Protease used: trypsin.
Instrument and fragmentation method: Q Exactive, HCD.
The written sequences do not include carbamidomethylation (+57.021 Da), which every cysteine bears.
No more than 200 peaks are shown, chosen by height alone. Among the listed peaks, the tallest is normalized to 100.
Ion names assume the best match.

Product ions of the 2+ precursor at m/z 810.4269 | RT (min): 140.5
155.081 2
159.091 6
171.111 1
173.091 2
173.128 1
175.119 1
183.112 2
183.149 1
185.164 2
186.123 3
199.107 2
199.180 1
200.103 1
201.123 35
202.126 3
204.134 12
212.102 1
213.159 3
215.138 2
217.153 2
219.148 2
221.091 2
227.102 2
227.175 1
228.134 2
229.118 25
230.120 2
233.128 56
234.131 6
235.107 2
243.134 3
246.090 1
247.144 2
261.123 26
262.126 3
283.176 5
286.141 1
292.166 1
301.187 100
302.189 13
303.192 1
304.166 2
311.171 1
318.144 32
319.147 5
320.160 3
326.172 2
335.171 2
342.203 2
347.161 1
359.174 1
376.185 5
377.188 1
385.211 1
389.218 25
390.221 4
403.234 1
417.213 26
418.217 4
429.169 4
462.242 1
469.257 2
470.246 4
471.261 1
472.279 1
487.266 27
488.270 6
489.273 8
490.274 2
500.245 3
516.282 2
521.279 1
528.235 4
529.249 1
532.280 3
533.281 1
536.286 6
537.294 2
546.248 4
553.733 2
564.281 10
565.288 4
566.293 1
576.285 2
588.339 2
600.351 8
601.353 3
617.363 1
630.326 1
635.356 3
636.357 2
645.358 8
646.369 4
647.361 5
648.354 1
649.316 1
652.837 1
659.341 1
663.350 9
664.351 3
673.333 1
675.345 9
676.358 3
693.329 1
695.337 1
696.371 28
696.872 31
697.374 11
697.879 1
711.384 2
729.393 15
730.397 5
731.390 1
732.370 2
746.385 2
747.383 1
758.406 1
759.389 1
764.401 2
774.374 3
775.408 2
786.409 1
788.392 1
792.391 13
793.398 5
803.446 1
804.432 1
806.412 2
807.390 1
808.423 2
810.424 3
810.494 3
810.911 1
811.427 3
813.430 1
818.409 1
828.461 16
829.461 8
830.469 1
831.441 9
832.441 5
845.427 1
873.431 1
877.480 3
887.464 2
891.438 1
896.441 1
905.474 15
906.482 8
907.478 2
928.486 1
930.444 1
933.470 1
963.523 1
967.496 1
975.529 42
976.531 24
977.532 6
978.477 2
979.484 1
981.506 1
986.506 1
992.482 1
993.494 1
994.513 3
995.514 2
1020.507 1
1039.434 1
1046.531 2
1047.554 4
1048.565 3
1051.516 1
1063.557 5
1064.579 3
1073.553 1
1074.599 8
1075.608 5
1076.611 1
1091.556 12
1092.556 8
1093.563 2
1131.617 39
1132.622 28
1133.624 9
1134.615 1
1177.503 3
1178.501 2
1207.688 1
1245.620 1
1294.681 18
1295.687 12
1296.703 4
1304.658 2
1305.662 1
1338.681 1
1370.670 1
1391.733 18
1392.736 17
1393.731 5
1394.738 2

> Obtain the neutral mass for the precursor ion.
Neutral mass: 1618.839 Da; formula: (m/z − 1.00728) × 2.

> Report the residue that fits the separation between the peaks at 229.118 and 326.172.
Here the gap is 97.054, a match for proline (P) with its residue mass of 97.053.

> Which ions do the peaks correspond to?
y2+: 204.13
y3+: 301.19
y4+: 487.27
y5+: 600.35
y6+: 729.39
y7+: 828.46
y8+: 975.53
y9+: 1074.60
y10+: 1131.62
y11+: 1294.68
y12+: 1391.73
y12++: 696.37
b2+: 229.12
b3+: 326.17
b7+: 792.39
b9+: 1020.51
y2-H2O+: 186.12
y3-H2O+: 283.18
y4-H2O+: 469.26
y6-H2O+: 711.38
b7-H2O+: 774.37
a2+: 201.12
a7+: 764.40
prec++: 810.42
PG internal: 155.08
EP-CO internal: 199.11
EL-CO internal: 215.14
VF-CO internal: 219.15
YG internal: 221.09
EP internal: 227.10
PY-CO internal: 233.13
EL internal: 243.13
VF internal: 247.14
PY internal: 261.12
GVF internal: 304.17
PYG internal: 318.14
YGV internal: 320.16
VEL internal: 342.20
FVE internal: 376.19
GVFV internal: 403.23
PYGV internal: 417.21
FVEL internal: 489.27
PYGVF internal: 564.28
PYGVFV internal: 663.35
Imm-W: 159.09
a2+ M+1: 202.13
b2+ M+1: 230.12
PY-CO internal M+1: 234.13
PY internal M+1: 262.13
y3+ M+1: 302.19
y3+ M+2: 303.19
PYG internal M+1: 319.15
FVE internal M+1: 377.19
PYGV internal M+1: 418.22
y4+ M+1: 488.27
FVEL internal M+1: 490.27
PYGVF internal M+1: 565.29
PYGVF internal M+2: 566.29
y5+ M+1: 601.35
PYGVFV internal M+1: 664.35
y12++ M+1: 696.87
y12++ M+2: 697.37
y12++ M+3: 697.88
y6+ M+1: 730.40
b7+ M+1: 793.40
y7+ M+1: 829.46
y7+ M+2: 830.47
y8+ M+1: 976.53
y8+ M+2: 977.53
y9+ M+1: 1075.61
y9+ M+2: 1076.61
y10+ M+1: 1132.62
y10+ M+2: 1133.62
y11+ M+1: 1295.69
y12+ M+1: 1392.74
y12+ M+2: 1393.73
y12+ M+3: 1394.74

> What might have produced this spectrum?
VEPYGVFVELWPGK, probability 0.99

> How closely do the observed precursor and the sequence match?
The calculated m/z equals 810.4270; accordingly, the error equals -0.2 ppm.

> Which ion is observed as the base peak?
m/z 301.187, ion y3+, the last 3 residues (PGK), charge 1+.

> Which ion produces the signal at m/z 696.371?
It is y12++ at m/z 696.371: the last 12 residues (PYGVFVELWPGK), charge 2+.

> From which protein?
Polyribonucleotide nucleotidyltransferase (pnp, O66593), residues 633 to 646.